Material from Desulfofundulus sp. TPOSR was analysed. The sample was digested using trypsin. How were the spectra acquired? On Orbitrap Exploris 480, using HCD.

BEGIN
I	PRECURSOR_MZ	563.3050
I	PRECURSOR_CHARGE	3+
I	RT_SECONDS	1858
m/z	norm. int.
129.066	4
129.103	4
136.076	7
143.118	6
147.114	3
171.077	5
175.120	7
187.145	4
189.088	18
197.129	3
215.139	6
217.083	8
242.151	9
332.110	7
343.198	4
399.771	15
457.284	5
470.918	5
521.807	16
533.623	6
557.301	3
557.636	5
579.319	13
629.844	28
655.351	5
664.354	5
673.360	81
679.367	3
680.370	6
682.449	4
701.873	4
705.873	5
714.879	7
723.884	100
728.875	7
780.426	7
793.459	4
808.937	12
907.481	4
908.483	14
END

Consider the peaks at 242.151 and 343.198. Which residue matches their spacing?
The separation is 101.047, consistent with threonine (T) at residue mass 101.048.

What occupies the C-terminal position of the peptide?
Arginine (R)

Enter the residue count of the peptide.
16 residues long.

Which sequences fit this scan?
1. AGLTSTDEDVAALLRR (prob. 99%)

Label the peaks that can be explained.
175.120 y1, 399.771 y7^2, 457.284 y8^2, 521.807 y9^2, 579.319 y10^2, 629.844 y11^2, 673.360 y12^2, 723.884 y13^2, 780.426 y14^2, 808.937 y15^2, 129.066 b2, 242.151 b3, 343.198 b4, 664.354 y12-18^2, 714.879 y13-18^2, 557.301 parent-18^3, 557.636 parent-17^3, 171.077 internal-TS-18, 187.145 internal-LT-28, 189.088 internal-TS, 197.129 internal-LT-18, 215.139 internal-LT, 217.083 internal-TD

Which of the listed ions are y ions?
y1, y7, y8, y9, y10, y11, y12, y13, y14 and y15.

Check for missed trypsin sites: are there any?
1, namely after R15.

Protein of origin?
GTPase Der (der, A0A1M6HI65, Desulfofundulus thermosubterraneus), residues 95 to 110.